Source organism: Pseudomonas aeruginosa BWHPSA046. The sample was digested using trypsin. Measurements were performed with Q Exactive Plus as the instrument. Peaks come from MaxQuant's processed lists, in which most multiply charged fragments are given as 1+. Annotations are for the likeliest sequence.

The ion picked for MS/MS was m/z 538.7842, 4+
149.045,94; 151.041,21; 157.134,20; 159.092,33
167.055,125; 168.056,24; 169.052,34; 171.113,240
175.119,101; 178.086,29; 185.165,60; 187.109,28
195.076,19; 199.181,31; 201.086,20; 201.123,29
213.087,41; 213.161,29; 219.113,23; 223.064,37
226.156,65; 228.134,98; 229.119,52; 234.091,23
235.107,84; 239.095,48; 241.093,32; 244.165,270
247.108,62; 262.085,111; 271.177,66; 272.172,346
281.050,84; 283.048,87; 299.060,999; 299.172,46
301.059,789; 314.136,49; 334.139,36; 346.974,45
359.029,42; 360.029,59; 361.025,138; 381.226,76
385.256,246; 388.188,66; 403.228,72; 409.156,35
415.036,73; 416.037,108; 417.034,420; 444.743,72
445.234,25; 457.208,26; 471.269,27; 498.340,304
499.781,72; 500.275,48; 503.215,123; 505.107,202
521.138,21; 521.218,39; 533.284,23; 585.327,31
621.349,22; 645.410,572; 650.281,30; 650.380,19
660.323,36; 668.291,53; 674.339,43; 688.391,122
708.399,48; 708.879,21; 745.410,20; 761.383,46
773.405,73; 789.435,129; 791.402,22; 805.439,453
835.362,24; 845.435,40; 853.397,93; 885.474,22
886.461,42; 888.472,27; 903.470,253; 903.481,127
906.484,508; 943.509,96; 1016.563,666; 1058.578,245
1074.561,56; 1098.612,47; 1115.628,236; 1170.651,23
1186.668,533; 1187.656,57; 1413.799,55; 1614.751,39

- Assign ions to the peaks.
  1016.563 y9 | 1186.668 y11 | 244.165 y2 | 1115.628 y10 | 789.435 y7 | 903.481 y8 | 503.215 b4-H2O | 688.391 y6 | 228.134 GGI internal | 381.226 y3 | 499.781 y9-H2O 2+ | 388.188 b3-H2O | 226.156 y2-H2O | 1413.799 y14 | 668.291 b5 | 500.275 y9-NH3 2+ | 1098.612 y10-NH3 | 299.172 AGGI internal | 886.461 b17 2+ | 521.218 b4 | 334.139 DFA internal | 585.327 y11-NH3 2+ | 650.281 b5-H2O | 445.234 GHLH internal | 835.362 b8-H2O | 885.474 y8-H2O | 650.380 y12 2+

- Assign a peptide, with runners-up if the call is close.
  EYIDFAGGIAVLNTGHLHPK
Confidence: 0.99
Other candidates: -

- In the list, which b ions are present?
  b4, b5 and b17.

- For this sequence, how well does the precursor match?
  Expected m/z 538.7851; deviation -1.7 ppm.

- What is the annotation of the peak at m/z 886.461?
  Assignment for m/z 886.461: b17 2+, i.e. the first 17 residues (EYIDFAGGIAVLNTGHL), charge 2+.